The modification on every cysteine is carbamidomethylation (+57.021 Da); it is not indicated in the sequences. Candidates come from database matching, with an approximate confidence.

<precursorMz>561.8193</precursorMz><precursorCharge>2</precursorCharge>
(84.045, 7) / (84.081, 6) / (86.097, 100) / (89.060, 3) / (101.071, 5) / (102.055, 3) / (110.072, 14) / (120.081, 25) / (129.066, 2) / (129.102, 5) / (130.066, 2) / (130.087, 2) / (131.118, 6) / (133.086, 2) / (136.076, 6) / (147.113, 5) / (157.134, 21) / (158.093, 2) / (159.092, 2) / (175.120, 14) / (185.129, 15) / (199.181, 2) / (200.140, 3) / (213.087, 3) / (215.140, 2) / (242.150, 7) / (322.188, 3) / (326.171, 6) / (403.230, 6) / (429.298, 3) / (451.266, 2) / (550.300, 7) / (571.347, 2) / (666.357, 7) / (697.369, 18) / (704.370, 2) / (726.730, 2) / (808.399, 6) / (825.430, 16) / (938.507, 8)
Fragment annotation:
84.045	imm Q-NH3
86.097	imm L/I
101.071	imm Q
120.081	imm F
157.134	a2
158.093	y1-NH3
175.120	y1
185.129	b2
242.150	internal IQ
403.230	y3
550.300	y4
697.369	y5
808.399	y6-NH3
825.430	y6
938.507	y7
Hits:
1. ALIQFFLDR 99%
Mods: none
Cleavages seen: 6 of 8
Residues the ladder does not order: A1-L2, L7-D8

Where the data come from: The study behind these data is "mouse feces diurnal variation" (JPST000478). The digestion used trypsin. Data acquired on Q Exactive.